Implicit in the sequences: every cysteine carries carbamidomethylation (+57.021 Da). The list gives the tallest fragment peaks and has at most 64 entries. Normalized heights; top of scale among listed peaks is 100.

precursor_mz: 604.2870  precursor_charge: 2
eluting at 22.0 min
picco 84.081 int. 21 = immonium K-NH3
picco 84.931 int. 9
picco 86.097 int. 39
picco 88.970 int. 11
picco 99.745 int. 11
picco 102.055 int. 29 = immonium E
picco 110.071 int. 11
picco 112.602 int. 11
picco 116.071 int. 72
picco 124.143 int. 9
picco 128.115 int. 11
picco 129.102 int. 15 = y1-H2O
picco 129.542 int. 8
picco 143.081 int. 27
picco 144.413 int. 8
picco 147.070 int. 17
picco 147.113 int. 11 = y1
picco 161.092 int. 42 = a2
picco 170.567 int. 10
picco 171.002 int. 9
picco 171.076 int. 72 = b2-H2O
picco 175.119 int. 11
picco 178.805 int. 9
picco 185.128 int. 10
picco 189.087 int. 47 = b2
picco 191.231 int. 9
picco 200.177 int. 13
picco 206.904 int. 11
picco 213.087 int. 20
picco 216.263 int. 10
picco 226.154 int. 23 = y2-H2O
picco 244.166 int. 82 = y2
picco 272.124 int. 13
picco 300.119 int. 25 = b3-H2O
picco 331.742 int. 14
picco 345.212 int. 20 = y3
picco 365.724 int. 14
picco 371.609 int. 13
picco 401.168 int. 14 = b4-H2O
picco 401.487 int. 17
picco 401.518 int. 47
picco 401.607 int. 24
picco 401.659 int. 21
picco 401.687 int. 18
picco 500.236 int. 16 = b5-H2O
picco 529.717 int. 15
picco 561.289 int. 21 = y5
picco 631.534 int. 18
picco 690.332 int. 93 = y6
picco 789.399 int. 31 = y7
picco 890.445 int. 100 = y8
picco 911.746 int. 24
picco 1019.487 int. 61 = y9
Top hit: STETVEESTPK - 99%
Molecular formula: C49H82N12O23
Calculated monoisotopic mass: 1206.5616 Da
Mass error: -1.8 ppm
Cleavages seen: 8 of 10
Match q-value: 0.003
Source protein: GrpE protein homolog (A0A3Q0KGT2)
Location: 44-54
Precursor neutral mass: 1206.559 Da
Order taken from the database: S1-T2, E7-S8

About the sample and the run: The sample was prepared from Schistosoma mansoni. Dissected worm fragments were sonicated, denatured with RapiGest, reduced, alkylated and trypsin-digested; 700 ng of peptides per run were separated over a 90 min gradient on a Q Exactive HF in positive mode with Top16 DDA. Experimental condition: material: esophageal fragment of adult worm; time: adult, 45 days after mouse infection. Enzyme: trypsin. The instrument used was Q Exactive HF.